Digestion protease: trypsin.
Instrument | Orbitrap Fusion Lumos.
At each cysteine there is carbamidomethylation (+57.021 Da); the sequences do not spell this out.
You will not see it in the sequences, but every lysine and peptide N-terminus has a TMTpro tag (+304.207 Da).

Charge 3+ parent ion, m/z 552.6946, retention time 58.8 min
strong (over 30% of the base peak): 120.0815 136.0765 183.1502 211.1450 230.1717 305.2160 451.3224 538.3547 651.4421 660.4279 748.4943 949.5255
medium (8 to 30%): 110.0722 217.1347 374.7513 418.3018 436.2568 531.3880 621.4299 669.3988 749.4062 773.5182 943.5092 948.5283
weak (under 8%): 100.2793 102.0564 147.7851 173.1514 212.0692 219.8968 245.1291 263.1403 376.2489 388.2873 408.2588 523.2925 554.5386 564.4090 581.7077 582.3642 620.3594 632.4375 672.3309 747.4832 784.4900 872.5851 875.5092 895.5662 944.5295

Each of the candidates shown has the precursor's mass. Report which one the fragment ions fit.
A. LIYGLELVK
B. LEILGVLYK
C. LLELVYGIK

The peptide is LLELVYGIK (C). Count of matched b and y ions: 3 for A, 4 for B and 9 for C.

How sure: 0.99
Marked peaks:
451.3224 → y1+
564.4090 → y2+
621.4299 → y3+
784.4900 → y4+
418.3018 → b1+
531.3880 → b2+
660.4279 → b3+
773.5182 → b4+
872.5851 → b5+
632.4375 → a3+
102.0564 → immonium E
136.0765 → immonium Y
305.2160 → intact tag